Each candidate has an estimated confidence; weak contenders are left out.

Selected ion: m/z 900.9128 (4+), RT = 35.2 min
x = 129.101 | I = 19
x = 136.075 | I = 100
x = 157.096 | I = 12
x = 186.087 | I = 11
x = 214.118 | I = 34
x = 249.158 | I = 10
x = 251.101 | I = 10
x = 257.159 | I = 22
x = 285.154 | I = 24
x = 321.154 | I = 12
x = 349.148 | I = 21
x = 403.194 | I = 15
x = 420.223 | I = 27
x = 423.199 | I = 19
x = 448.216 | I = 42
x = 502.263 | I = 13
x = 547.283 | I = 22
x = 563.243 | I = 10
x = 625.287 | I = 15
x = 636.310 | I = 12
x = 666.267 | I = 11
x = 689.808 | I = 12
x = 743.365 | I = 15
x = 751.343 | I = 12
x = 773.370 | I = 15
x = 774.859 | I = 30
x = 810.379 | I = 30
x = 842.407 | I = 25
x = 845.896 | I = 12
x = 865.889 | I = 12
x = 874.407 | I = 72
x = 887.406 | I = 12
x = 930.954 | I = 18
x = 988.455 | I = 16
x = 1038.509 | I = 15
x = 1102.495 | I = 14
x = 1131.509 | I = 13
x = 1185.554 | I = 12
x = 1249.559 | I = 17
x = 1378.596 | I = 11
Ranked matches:
1) VGGAYVDYGSKDDYSYLGAAGLEFNTNHNVTM(ox)R: 99%
PTMs: oxidation on M32 | Monoisotopic mass: 3599.6263 Da | Error: -1.2 ppm | Bonds covered: 18 of 32 | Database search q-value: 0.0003 | Source protein: Outer membrane protein OmpA (VC_2213, H9L4R9) | Species: Vibrio cholerae | Residues the ladder does not order: V1-G2, D7-Y16, G21-L22, N29-V30, T31-R33
Peaks accounted for:
Y immonium 136.075
y16^2 874.407
b5 448.216
b3 214.118
y14^2 810.379
y13^2 774.859
a5 420.223
y16-CH4SO^2 842.407
b4 285.154
b6 547.283
a4 257.159
int GGAY 349.148
y3 423.199
a2 129.101
y17^2 930.954
y10 1249.559
y8 988.455
y6 773.370
y10^2 625.287
y9 1102.495
y5 636.310
b2 157.096
y16-NH3^2 865.889
y15^2 845.896
y11^2 689.808
y7 887.406
int GGA 186.087
y11 1378.596
int YS 251.101

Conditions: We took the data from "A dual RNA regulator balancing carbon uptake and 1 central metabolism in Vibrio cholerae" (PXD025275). The biological material was derived from Vibrio cholerae O1 biovar El Tor str. N16961. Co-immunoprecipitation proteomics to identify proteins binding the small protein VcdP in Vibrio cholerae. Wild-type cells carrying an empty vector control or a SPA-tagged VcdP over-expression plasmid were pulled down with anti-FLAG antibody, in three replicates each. Conditions of this sample: material: cell lysate immunoprecipitate; genotype: wild type with empty vector control; treatment: anti-FLAG pull-down; medium: LB; time: mid-log phase. The protease used was trypsin. Precursors were fragmented using HCD; instrument: Q Exactive Plus.